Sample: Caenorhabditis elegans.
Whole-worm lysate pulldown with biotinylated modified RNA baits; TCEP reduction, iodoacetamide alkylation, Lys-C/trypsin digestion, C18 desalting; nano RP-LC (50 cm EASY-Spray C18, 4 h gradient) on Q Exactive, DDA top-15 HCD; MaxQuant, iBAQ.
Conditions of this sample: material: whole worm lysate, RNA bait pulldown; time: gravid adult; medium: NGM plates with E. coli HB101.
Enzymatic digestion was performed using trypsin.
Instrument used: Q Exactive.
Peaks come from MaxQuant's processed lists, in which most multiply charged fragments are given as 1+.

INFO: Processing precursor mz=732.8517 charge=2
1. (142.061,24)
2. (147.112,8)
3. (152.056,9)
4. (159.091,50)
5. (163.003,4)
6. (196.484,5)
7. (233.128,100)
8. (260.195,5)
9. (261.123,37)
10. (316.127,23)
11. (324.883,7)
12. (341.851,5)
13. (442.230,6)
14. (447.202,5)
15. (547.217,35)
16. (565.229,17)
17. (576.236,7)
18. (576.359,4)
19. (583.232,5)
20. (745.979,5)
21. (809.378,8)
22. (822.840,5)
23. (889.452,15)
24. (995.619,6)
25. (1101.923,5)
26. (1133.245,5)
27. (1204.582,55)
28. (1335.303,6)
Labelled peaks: 147.112 [y1 +K] | 260.195 [y2 +L] | 889.452 [y6] | 1204.582 [y8 +WE] | 261.123 [b2 +PY] | 447.202 [b3 +W] | 576.236 [b4 +E] | 233.128 [a2] | 316.127 [internal-WE] | 159.091 [Imm-W]
Best hit: PYWEWEQWLK
Assignment confidence: firm
Other possibilities: none close
Molecular formula: C74H93N15O17
Theoretical neutral mass: 1463.6874 Da
Mass error: +1.0 ppm
Matched intensity: 66%
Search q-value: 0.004
Observed mass: 1463.689 Da
Order not fixed by the main ion series: P1-Y2, W5-W8